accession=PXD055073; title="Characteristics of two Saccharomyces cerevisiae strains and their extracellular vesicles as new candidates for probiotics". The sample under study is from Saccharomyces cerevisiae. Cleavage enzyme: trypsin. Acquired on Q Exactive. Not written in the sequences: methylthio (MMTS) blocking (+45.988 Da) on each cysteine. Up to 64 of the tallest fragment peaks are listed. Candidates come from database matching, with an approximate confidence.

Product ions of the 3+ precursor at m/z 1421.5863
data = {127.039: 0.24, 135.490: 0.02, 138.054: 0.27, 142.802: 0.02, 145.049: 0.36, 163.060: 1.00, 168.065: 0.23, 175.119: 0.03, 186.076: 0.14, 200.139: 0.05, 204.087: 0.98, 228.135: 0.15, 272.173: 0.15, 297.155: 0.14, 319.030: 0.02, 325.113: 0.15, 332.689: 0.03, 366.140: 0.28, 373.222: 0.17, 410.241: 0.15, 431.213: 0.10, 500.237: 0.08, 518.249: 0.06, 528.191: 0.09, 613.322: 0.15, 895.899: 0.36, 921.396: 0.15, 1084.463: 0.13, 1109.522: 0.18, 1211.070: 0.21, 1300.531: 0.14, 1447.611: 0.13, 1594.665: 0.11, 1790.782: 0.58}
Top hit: NLSIPVFFSEYGCNEVTPR plus an N-glycan near 2044 Da; its composition is open, taking the precursor as the M+1 isotope peak
Reliability: 90%
Measured neutral mass: 4261.737 Da
Marked peaks:
175.12  y1
272.17  y2
373.22  y3
921.40  y8
1084.46  y9
1300.53  y11
1447.61  y12
1594.67  y13
1790.78  y15
895.90  y15(2+)
228.14  b2
297.16  b3-H2O
410.24  b4-H2O
200.14  a2
138.05  HexNAc fragment
168.07  HexNAc-2H2O
186.08  HexNAc-H2O
204.09  HexNAc
366.14  HexHexNAc
528.19  Hex2HexNAc
1109.52  Y0(2+)
1211.07  Y1(2+)